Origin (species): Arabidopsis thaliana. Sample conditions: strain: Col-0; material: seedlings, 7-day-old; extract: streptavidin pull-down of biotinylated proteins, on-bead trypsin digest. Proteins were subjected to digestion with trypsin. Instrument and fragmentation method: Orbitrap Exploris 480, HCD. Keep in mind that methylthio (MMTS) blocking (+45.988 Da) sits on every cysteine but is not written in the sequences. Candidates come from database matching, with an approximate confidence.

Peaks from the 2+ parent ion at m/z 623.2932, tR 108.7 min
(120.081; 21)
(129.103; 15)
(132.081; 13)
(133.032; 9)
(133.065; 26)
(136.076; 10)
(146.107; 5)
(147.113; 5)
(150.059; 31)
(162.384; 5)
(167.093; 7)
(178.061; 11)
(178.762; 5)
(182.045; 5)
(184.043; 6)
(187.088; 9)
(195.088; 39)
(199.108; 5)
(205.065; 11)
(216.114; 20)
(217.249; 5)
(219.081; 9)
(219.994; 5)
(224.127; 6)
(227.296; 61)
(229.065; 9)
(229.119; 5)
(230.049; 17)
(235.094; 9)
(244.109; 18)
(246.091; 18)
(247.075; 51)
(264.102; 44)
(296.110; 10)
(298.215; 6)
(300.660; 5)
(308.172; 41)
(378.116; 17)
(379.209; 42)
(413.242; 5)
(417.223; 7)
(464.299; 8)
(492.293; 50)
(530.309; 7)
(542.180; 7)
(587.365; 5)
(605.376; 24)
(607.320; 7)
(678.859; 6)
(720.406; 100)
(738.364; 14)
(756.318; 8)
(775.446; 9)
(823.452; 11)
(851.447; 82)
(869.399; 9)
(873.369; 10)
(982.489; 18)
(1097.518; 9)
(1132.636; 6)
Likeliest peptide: GHLALLDMMNM
Conf.: 0.99
Lower-ranked matches: none
Modifications: none
Formula: C52H88N14O15S3
Bonds covered: 9 of 10
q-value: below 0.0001
Neutral mass: 1244.572 Da
Termini: one end was not made by the enzyme
Order not shown by the fragments: G1-H2
Identified fragments: [(150.059, "y_1"), (264.102, "y_2"), (195.088, "b_2"), (308.172, "b_3"), (379.209, "b_4"), (492.293, "b_5"), (605.376, "b_6"), (720.406, "b_7"), (851.447, "b_8"), (982.489, "b_9"), (246.091, "y_2-18"), (247.075, "y_2-17"), (378.116, "y_3-17"), (587.365, "b_6-18"), (417.223, "b_8-18^2"), (167.093, "a_2"), (464.299, "a_5"), (823.452, "a_8"), (229.119, "LD internal"), (298.215, "LAL internal"), (413.242, "ALLD internal")]